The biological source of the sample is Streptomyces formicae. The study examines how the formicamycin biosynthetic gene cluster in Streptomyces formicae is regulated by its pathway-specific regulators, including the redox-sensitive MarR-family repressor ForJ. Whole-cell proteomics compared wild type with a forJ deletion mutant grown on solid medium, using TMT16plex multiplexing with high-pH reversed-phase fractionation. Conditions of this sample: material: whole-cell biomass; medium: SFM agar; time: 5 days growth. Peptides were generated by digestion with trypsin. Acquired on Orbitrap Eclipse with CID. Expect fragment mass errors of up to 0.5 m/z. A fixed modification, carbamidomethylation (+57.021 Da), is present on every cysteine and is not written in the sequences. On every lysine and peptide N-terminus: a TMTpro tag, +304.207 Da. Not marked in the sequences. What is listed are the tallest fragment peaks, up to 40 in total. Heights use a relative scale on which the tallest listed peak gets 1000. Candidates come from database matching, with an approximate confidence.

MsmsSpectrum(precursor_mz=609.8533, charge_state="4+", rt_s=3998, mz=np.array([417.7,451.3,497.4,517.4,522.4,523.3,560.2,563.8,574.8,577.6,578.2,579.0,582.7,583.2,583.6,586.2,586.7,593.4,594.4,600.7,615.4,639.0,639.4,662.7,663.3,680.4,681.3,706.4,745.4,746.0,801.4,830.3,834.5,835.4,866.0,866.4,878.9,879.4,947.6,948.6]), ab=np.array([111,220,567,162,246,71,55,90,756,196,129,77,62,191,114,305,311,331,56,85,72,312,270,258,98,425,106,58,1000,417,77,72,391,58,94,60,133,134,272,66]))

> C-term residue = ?
Lysine, written K.

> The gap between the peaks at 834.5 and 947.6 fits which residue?
A residue mass of 113.1, that of leucine or isoleucine (L/I), matches the observed gap of 113.1.

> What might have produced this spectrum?
VLYPGLPEHPGHEIAAK (confidence 99%)

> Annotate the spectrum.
{"y1": 451.3, "y2": 522.4, "y3": 593.4, "y4": 706.4, "y8++": 563.8, "y11++": 745.4, "y11+++": 497.4, "y14++": 879.4, "y14+++": 586.7, "b2": 517.4, "b3": 680.4, "b5": 834.5, "b6": 947.6, "b12++": 801.4, "b13++": 866.0, "b15+++": 639.4, "b16+++": 662.7, "y2 M+1": 523.3, "y3 M+1": 594.4, "b3 M+1": 681.3, "b6 M+1": 948.6}

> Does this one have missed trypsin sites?
None were missed.

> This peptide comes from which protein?
Cystathionine gamma-synthase (J4032_05085, A0ABY3WHN3), residues 286 to 302 (not unique: other genes encoding it, 1).

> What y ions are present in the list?
y1, y2, y3, y4, y8, y11 and y14.

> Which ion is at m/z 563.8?
mz=563.8; ion=y8++; description=the last 8 residues (PGHEIAAK), charge 2+